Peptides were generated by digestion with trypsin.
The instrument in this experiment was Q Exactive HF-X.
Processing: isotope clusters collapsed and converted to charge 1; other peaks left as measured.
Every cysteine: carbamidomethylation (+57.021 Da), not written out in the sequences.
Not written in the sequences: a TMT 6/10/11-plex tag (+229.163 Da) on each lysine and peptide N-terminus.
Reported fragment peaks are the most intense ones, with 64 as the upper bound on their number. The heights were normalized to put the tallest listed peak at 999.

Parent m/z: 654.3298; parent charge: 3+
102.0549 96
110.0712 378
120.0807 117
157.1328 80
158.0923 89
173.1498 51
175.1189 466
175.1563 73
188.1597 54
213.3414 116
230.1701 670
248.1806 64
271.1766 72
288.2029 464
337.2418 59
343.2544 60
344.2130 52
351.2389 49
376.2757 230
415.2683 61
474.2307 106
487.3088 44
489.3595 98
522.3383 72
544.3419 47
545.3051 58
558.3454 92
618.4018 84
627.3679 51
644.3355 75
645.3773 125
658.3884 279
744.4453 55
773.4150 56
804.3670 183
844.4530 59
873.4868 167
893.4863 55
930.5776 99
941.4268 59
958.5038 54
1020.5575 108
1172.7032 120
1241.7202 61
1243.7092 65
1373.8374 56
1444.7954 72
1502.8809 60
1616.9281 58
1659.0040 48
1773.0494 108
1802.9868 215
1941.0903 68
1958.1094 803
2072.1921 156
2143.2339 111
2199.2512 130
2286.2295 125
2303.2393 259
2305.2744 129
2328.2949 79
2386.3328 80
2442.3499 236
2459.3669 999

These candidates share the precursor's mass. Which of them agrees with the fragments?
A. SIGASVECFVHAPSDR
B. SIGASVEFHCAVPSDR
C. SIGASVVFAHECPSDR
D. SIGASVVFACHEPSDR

Answer: B
The counts of b and y ions that match are 7 for A, 11 for B, 6 for C and 6 for D.

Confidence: 99%
Peak labels:
* 175.1189 = y1
* 474.2307 = y4
* 644.3355 = y6
* 804.3670 = y7
* 941.4268 = y8
* 487.3088 = b3
* 558.3454 = b4
* 645.3773 = b5
* 744.4453 = b6
* 873.4868 = b7
* 1020.5575 = b8
* 158.0923 = y1-NH3
* 627.3679 = b5-H2O
* 102.0549 = imm(E)
* 110.0712 = imm(H)
* 120.0807 = imm(F)
* 230.1701 = intact tag